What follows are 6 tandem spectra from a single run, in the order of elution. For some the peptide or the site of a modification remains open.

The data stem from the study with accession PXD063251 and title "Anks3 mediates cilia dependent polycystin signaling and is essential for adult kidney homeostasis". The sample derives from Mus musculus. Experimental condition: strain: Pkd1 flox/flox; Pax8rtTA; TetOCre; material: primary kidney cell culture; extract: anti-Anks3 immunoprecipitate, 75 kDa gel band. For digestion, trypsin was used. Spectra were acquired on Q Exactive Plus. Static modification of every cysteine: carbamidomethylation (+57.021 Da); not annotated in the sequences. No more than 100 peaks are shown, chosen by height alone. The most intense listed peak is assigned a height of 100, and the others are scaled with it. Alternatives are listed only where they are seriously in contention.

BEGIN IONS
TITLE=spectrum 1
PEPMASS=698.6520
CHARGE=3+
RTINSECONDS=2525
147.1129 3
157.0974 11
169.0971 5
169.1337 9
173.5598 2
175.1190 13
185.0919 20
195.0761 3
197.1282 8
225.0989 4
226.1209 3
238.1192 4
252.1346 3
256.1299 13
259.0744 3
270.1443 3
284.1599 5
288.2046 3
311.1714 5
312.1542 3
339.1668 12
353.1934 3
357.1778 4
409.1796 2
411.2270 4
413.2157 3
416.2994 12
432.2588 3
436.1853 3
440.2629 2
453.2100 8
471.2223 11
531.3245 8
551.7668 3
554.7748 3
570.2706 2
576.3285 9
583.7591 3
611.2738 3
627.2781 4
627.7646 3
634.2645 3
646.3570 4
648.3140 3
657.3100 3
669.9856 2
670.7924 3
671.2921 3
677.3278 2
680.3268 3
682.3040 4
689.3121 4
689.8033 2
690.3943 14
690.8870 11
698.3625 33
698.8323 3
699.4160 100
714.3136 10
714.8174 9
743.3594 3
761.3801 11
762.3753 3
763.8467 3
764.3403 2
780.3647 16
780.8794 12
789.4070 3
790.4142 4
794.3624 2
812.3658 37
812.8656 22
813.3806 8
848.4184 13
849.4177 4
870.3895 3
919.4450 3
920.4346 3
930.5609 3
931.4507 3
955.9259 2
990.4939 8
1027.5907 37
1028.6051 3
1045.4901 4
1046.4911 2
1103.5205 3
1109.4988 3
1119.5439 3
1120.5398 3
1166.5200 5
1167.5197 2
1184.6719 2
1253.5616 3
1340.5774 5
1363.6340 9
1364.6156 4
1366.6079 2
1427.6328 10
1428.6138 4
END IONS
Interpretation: SPATNPVSSSGGGM[Oxidation]SDDDKIR
Reliability: 99%
Mods: oxidation on M14; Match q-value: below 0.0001; Order taken from the database: S1-P2, G12-M14
Matched peaks: 175.1190: y1, 288.2046: y2, 416.2994: y3, 531.3245: y4, 646.3570: y5, 761.3801: y6, 848.4184: y7, 1109.4988: y10, 1166.5200: y11, 583.7591: y11++, 1253.5616: y12, 627.2781: y12++, 1340.5774: y13, 670.7924: y13++, 1427.6328: y14, 714.3136: y14++, 763.8467: y15++, 812.3658: y16++, 185.0919: b2, 256.1299: b3, 357.1778: b4, 471.2223: b5, 743.3594: y6-H2O, 931.4507: y8-CH4SO, 1045.4901: y10-CH4SO, 551.7668: y11-CH4SO++, 238.1192: b3-H2O, 339.1668: b4-H2O, 453.2100: b5-H2O, 157.0974: a2, 169.0971: int PA, 169.1337: int PV-CO, 197.1282: int PV, 252.1346: int PAT-H2O, 270.1443: int PAT, 284.1599: int PVS, 311.1714: int NPV, 671.2921: y13++ iso1, 714.8174: y14++ iso1, 812.8656: y16++ iso1, 849.4177: y7 iso1, 1046.4911: y10-CH4SO iso1, 1167.5197: y11 iso1

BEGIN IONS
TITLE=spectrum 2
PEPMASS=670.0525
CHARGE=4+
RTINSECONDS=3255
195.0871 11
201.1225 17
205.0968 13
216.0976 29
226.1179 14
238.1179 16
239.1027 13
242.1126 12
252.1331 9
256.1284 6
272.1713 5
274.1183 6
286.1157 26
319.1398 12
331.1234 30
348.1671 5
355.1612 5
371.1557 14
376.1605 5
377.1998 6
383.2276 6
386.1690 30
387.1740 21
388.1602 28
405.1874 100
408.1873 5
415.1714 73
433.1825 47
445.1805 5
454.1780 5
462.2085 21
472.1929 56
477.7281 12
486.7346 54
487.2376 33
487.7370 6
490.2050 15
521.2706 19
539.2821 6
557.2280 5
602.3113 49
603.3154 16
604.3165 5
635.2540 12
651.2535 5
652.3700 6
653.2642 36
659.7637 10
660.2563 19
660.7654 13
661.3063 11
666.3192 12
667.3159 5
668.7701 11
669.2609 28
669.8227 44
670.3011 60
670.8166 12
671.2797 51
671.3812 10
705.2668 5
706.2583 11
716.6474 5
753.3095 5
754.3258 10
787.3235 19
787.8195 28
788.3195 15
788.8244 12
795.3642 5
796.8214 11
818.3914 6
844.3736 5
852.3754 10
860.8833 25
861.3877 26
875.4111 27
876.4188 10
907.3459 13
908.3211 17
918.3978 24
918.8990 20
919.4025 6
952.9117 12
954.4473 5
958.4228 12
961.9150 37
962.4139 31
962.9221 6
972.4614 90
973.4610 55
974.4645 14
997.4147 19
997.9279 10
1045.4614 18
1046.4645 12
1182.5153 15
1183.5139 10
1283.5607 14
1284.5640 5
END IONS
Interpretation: SQDLSGPASNGGVSHTHSYEAQYER
Reliability: 99%
Mods: none; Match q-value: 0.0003; Order taken from the database: S1-Q2, L4-N10, G11-V13, S14-H15, A21-R25
Matched peaks: 666.3192: y5, 795.3642: y6, 958.4228: y7, 1045.4614: y8, 1182.5153: y9, 1283.5607: y10, 754.3258: y12++, 860.8833: y15++, 216.0976: b2, 331.1234: b3, 852.3754: y15-NH3++, 952.9117: y17-NH3++, 997.4147: b11-NH3, 861.3877: y15++ iso1, 1046.4645: y8 iso1, 1183.5139: y9 iso1, 1284.5640: y10 iso1

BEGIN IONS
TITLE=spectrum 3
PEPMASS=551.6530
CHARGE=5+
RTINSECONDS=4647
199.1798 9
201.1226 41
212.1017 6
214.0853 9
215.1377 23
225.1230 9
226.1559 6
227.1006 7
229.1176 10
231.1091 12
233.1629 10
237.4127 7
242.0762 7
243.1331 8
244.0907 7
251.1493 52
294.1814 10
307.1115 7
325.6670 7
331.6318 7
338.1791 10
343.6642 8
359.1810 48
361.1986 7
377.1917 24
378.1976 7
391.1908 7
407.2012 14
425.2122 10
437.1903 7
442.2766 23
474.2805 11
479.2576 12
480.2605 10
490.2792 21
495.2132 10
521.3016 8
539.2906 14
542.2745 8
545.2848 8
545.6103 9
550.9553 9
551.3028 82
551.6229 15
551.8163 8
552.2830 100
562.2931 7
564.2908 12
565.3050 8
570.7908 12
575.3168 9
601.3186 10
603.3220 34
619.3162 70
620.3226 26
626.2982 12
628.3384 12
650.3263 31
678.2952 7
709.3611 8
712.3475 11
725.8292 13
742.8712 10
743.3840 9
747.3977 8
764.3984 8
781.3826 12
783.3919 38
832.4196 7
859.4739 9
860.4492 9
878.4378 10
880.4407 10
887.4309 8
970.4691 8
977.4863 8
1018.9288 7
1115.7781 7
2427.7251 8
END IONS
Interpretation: LHSSPQM[Oxidation]AAQHNM[Oxidation]VDDGSGGVEIWR
Reliability: 50%
Other possibilities: LHSSPQMAAQHNM[Oxidation]VDDGSGGVEIW[Oxidation]R (35%); LHSSPQM[Oxidation]AAQHNMVDDGSGGVEIW[Oxidation]R (5%)
Matched peaks (first sequence): 361.1986: y2, 474.2805: y3, 603.3220: y4, 251.1493: b2, 338.1791: b3, 425.2122: b4, 650.3263: b6, 325.6670: b6++, 407.2012: b4-H2O

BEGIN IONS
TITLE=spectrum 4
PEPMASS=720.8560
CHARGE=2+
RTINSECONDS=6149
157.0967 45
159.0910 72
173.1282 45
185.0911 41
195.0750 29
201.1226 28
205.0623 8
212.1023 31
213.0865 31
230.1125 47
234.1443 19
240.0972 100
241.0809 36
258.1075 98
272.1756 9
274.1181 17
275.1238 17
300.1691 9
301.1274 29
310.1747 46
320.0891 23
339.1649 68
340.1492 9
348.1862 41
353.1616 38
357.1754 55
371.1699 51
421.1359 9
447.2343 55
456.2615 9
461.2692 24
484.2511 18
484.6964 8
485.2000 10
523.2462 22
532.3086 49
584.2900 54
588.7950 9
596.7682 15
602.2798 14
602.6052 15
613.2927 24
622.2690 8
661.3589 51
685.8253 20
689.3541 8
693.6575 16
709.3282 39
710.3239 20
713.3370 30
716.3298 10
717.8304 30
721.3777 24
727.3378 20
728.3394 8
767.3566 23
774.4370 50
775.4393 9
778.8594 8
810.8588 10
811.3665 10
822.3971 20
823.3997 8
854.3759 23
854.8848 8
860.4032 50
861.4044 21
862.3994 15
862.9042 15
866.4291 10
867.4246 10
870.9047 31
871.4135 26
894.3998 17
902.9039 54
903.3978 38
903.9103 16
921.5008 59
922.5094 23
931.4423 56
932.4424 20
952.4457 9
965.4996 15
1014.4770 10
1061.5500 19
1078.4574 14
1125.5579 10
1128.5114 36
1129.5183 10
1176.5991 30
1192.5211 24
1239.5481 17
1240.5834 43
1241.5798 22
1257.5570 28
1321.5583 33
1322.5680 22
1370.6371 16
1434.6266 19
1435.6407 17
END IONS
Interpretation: VTDGM[Oxidation]FLEALNSK
Reliability: 99%
Mods: oxidation on M5; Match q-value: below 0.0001; Order taken from the database: V1-T2, G4-M5, L7-E8, S12-K13
Matched peaks: 234.1443: y2, 348.1862: y3, 461.2692: y4, 532.3086: y5, 774.4370: y7, 921.5008: y8, 1125.5579: y10, 1240.5834: y11, 201.1226: b2, 173.1282: a2, 775.4393: y7 iso1, 922.5094: y8 iso1, 1241.5798: y11 iso1
Apparently also in the isolation window: QEVPSWLENM[Oxidation]AFEHHYK, charge 3, m/z 721.00; its peaks: 258.1075: b2, 310.1747: y2, 357.1754: b3, 447.2343: y3, 584.2900: y4, 713.3370: y5, 727.3378: b6, 860.4032: y6, 931.4423: y7, 1192.5211: y9, 1321.5583: y10

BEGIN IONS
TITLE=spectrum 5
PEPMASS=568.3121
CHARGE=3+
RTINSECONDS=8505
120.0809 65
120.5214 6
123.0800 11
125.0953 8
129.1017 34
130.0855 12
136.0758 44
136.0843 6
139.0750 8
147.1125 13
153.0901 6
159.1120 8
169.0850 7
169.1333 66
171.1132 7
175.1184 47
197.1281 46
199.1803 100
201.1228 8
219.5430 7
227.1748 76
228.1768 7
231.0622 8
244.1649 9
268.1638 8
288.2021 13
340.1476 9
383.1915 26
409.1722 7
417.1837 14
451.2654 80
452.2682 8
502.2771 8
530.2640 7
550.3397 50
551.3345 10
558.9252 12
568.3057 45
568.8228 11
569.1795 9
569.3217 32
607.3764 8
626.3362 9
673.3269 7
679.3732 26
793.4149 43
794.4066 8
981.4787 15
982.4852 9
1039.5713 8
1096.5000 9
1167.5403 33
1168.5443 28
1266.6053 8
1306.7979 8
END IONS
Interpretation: LLIPVADGMNEVYLR
Reliability: 99%
Mods: none; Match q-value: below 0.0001; Order taken from the database: I3-P4, G8-M9, E11-V12
Matched peaks: 175.1184: y1, 288.2021: y2, 451.2654: y3, 679.3732: y5, 793.4149: y6, 981.4787: y8, 1096.5000: y9, 1167.5403: y10, 1266.6053: y11, 227.1748: b2, 673.3269: y12-H2O++, 199.1803: a2, 568.3057: precursor+++, 169.1333: int PV-CO, 171.1132: int VA, 197.1281: int PV, 268.1638: int PVA, 383.1915: int PVAD, 136.0758: imm(Y), 228.1768: b2 iso1, 452.2682: y3 iso1, 982.4852: y8 iso1, 1168.5443: y10 iso1

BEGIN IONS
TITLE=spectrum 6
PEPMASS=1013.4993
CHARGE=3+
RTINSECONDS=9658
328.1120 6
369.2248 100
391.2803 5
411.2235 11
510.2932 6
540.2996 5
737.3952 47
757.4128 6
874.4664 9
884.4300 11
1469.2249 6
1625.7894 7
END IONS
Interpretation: DLLSVFQAYQLAPDDYTTLM[Oxidation]PVGDPPR
Reliability: 60%
Other possibilities: none of these (40%)
Matched peaks: 369.2248: y3, 737.3952: y7, 884.4300: y8, 874.4664: b8, 1625.7894: y15-CH4SO, 411.2235: b4-H2O, 510.2932: b5-H2O, 328.1120: int PDD